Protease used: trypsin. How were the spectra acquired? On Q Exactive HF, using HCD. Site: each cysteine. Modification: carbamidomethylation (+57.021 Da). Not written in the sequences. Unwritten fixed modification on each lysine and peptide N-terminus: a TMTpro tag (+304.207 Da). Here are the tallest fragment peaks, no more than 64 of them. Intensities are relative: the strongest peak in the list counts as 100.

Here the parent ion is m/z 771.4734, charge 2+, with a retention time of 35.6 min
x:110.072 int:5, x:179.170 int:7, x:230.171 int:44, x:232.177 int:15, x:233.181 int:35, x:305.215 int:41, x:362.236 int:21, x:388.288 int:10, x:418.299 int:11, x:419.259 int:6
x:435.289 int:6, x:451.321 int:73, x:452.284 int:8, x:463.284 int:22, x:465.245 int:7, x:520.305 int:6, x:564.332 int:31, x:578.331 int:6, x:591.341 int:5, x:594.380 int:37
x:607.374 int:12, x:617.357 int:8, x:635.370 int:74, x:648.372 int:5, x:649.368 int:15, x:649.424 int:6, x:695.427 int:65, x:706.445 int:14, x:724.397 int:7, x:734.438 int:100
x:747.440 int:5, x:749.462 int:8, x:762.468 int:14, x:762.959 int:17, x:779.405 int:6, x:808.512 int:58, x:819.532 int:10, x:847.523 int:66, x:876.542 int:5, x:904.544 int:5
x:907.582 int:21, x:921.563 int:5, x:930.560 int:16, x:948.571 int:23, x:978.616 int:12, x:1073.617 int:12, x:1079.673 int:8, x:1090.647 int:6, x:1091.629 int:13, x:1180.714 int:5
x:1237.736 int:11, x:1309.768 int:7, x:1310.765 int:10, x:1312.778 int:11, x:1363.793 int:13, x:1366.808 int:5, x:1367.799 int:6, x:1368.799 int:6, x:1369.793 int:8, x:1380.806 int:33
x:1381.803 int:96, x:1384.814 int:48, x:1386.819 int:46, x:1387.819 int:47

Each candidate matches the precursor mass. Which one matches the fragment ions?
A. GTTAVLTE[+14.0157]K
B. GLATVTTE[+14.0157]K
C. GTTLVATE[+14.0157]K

Best fit: A
A count of matched b and y ions gives 16 for A, 8 for B and 12 for C.

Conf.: 90%
Annotation: 451.321 y1, 594.380 y2, 695.427 y3, 808.512 y4, 907.582 y5, 978.616 y6, 1079.673 y7, 1180.714 y8, 362.236 b1, 463.284 b2, 564.332 b3, 635.370 b4, 734.438 b5, 847.523 b6, 948.571 b7, 1091.629 b8, 617.357 b4-18, 930.560 b7-18, 1073.617 b8-18, 435.289 a2, 607.374 a4, 706.445 a5, 819.532 a6, 762.468 precursor-18^2, 762.959 precursor-17^2, 305.215 intact tag